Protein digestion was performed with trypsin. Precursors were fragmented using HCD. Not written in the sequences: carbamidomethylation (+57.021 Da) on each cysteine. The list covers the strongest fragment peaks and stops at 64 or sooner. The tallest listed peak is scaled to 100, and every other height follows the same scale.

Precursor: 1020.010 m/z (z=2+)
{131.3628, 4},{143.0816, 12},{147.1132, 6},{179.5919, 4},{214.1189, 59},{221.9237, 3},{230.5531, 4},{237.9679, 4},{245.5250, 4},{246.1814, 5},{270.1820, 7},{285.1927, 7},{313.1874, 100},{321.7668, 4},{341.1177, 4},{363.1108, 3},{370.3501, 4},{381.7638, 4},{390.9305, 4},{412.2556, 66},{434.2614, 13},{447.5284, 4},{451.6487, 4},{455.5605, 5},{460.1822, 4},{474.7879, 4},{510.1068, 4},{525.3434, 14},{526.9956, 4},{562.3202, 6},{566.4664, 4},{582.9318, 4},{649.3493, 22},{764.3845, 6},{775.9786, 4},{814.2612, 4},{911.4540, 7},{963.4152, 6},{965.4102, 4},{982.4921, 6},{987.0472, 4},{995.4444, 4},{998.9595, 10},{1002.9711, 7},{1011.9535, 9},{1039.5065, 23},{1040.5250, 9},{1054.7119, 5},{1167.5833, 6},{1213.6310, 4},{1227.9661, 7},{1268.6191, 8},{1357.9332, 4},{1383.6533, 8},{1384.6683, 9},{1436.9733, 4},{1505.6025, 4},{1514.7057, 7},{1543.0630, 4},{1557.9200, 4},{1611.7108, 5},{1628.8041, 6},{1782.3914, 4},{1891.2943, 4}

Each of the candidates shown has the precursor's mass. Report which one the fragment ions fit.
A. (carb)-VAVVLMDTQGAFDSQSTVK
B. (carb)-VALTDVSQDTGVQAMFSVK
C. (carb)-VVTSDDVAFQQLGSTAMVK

Select A ((carb)-VAVVLMDTQGAFDSQSTVK).

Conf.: 99%
Peak labels: 313.1874: b3, 412.2556: b4, 214.1189: b2, 1039.5065: y10, 649.3493: y6, 525.3434: b5, 434.2614: y4, 143.0816: b1, 1040.5250: b10-NH3, 1384.6683: y13+i, 1383.6533: y13, 1268.6191: y12, 1514.7057: y14, 911.4540: y8, 270.1820: int(AVV), 285.1927: a3, 982.4921: y9, 147.1132: y1, 764.3845: y7, 1167.5833: y11, 562.3202: y5, 246.1814: y2